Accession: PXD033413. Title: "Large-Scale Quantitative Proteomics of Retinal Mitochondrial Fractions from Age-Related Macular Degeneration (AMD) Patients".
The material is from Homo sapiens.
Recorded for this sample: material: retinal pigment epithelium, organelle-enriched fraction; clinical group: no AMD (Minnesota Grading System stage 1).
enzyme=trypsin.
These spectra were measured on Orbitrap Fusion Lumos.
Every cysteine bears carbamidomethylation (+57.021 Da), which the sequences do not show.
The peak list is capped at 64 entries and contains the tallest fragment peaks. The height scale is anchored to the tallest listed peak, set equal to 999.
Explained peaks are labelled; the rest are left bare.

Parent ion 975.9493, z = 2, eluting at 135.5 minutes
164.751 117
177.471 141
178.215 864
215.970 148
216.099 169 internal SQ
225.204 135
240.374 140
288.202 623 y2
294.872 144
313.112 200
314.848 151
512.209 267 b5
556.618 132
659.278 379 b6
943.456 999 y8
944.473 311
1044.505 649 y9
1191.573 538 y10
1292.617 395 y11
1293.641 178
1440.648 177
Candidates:
1) [-17.0265]-QASQNFTFTPEWGADLR 0.90
Chemical formula: C88H123N23O28; Share of listed intensity explained: 59%; Bond coverage: 6 of 16; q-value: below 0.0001; From protein: Asparaginyl-tRNA synthetase (NARS2, Q96I59); Protein's organism: Homo sapiens; Residues whose order the peaks leave open: Q1-N5, P10-D15, L16-R17